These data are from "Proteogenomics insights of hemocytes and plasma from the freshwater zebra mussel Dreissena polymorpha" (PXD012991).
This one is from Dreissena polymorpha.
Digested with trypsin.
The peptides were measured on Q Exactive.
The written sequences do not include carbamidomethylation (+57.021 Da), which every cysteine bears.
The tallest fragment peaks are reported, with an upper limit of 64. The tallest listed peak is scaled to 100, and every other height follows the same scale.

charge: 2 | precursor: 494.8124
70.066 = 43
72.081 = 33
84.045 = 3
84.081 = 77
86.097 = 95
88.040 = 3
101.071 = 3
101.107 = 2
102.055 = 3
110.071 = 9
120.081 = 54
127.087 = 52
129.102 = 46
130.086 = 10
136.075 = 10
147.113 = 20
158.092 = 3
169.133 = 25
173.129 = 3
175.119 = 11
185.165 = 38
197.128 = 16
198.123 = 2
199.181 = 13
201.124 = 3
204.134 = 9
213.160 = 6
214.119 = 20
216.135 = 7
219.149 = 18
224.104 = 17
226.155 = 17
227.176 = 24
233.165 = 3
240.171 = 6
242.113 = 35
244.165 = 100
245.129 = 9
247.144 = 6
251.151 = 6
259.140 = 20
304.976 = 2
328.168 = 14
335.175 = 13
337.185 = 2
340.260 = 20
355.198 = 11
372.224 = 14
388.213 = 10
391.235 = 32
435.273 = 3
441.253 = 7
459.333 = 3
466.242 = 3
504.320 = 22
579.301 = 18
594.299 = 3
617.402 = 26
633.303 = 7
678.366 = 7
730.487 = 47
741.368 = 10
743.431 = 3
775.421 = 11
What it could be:
* SK(+43.01)LILFPK - strong, 90%
Elemental formula: C48H81N11O11
Species: Dreissena polymorpha
Precursor neutral mass: 987.610 Da
Peak assignments: 244.165 y2, 86.097 imm. L/I, 84.081 imm. K-NH3, 120.081 imm. F, 730.487 y6, 129.102 y1-H2O, 70.066 imm. P, 242.113 b2-NH3, 391.235 y3, 617.402 y5, 227.176 LI internal, 504.320 y4, 147.113 y1, 259.140 b2, 340.260 LIL internal, 226.155 y2-H2O, 372.224 b3, 199.181 LI-CO internal, 355.198 b3-NH3, 130.086 y1-NH3, 245.129 FP internal, 101.107 imm. K